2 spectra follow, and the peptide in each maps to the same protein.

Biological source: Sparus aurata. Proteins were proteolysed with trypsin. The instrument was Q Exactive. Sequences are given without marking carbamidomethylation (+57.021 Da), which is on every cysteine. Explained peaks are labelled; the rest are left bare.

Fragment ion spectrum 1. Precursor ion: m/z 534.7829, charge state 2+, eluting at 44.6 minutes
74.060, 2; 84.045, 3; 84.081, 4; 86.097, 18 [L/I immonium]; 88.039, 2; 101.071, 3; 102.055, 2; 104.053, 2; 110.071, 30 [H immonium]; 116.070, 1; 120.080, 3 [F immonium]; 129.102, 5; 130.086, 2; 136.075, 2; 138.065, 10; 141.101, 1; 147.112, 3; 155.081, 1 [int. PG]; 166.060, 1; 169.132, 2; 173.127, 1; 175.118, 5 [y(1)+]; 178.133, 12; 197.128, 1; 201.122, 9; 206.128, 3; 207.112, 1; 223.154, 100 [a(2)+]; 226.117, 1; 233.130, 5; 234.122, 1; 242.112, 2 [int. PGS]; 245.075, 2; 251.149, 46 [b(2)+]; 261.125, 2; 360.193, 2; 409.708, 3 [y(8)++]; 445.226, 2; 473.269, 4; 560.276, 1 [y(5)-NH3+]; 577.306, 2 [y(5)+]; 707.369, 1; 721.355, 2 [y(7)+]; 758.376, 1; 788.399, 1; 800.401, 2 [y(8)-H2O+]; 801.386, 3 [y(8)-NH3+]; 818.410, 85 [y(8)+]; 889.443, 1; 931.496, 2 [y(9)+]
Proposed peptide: HIPGSPFSAR
ID confidence: 99%

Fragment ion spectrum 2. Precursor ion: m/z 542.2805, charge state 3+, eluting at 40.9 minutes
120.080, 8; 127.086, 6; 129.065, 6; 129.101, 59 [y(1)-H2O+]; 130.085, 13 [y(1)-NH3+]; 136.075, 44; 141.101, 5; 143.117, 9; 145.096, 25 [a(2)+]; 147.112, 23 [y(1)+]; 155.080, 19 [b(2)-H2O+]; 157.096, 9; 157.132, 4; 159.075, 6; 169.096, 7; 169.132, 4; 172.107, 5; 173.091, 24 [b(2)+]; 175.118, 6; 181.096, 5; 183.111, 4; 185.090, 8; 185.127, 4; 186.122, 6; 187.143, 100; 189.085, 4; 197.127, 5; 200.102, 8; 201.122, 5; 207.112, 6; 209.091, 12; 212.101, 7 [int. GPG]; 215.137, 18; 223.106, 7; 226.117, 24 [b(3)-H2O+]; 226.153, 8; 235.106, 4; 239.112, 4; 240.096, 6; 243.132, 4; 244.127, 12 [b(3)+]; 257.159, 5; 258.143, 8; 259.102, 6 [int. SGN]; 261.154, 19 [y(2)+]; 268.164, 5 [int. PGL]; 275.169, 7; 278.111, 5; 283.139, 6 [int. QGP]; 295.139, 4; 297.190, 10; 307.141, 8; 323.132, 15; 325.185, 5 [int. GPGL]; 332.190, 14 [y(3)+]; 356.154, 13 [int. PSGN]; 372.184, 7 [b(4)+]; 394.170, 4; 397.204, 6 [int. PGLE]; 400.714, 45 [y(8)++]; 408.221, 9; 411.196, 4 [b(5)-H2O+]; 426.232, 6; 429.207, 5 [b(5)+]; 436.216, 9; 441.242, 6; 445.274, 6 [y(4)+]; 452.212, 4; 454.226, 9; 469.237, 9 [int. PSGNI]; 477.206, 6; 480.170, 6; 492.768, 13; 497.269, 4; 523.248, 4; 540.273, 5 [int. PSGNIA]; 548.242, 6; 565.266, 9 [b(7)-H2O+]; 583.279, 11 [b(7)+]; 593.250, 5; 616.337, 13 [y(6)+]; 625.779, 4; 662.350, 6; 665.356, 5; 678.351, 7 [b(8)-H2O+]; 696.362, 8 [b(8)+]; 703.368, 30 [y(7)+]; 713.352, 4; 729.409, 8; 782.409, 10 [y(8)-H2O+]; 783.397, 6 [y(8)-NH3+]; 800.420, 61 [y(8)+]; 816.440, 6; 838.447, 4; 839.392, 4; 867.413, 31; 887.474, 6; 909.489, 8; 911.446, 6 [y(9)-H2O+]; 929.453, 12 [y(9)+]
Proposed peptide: ATAQGPGLEPSGNIANK
ID confidence: 99%

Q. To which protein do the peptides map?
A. Filamin A (flna, A0A671TIY6).